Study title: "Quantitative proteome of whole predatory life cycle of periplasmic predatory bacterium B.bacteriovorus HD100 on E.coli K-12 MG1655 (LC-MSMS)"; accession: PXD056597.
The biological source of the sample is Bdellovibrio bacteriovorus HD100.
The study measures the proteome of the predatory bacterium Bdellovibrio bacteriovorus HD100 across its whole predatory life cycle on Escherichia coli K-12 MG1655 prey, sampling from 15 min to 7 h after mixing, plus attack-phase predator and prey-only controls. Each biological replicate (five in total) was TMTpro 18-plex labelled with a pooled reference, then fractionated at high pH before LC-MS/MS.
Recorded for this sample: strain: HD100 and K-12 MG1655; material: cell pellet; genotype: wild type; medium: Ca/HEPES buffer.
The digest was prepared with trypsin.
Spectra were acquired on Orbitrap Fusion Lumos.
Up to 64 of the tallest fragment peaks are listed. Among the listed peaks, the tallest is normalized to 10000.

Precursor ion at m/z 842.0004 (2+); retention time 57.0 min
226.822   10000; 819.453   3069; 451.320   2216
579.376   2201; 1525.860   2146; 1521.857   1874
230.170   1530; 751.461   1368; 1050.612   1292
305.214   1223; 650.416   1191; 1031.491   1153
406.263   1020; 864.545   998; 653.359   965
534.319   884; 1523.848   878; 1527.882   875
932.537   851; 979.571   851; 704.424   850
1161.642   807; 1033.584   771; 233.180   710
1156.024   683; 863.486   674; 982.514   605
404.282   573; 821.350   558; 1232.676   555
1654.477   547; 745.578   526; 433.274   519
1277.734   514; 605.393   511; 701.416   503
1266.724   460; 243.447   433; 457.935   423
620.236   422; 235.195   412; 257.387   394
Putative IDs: {"(tmtpro)-TQVADLTAGAK(tmtpro)": "99%"}
Mods: a TMTpro tag on the N-terminus and a TMTpro tag on K11
Matched intensity: 43%
Bonds covered: 10 of 10
Protein: N-methylhydantoinase B (hyuB, Q6MP11)
Organism: Bdellovibrio bacteriovorus
Neutral mass: 1681.986 Da
Order not shown by the fragments: none
Explained peaks: 305.214: whole tag; 406.263: b_1; 451.320: y_1; 534.319: b_2; 579.376: y_3; 605.393: a_3; 650.416: y_4; 704.424: b_4; 751.461: y_5; 819.453: b_5; 864.545: y_6; 932.537: b_6; 979.571: y_7; 1033.584: b_7; 1050.612: y_8; 1161.642: b_9; 1232.676: b_10; 1277.734: y_10